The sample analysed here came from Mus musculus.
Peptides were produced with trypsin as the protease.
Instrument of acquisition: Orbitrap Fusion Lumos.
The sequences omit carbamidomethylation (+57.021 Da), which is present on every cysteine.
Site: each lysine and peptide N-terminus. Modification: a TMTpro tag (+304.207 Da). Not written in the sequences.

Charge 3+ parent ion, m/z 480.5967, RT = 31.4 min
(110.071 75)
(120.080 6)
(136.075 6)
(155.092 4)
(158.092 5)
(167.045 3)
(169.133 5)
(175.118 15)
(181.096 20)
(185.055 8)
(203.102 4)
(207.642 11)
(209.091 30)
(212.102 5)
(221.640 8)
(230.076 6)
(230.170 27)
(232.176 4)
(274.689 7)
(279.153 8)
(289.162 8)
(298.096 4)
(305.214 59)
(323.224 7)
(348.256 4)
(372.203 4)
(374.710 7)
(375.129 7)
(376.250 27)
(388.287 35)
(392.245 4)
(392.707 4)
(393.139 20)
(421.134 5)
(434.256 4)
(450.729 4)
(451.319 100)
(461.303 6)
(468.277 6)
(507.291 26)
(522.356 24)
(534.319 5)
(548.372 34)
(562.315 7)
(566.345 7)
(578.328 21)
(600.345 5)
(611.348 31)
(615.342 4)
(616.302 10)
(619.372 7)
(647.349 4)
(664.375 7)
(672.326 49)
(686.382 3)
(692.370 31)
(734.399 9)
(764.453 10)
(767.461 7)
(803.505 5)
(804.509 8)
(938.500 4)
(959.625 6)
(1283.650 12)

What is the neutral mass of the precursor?
Using (m/z − 1.00728) × 3, the mass is 1438.768 Da.

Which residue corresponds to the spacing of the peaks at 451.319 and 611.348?
Subtraction gives 160.029, which matches the residue mass of cysteine (C) with carbamidomethylation (160.031).

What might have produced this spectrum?
AMANHCK
Estimated confidence: 99%

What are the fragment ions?
immonium H at 110.071, cleaved tag at 305.214, a1 at 348.256, y3^2 at 374.710, b1 at 376.250, y1 at 451.319, b2 at 507.291, b3 at 578.328, y2 at 611.348, a4 at 664.375, b4 at 692.370

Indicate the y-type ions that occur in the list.
y1, y2 and y3.

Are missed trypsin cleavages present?
No missed sites.

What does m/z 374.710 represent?
m/z 374.710 is labelled y3^2, which refers to the last 3 residues (HCK), charge 2+.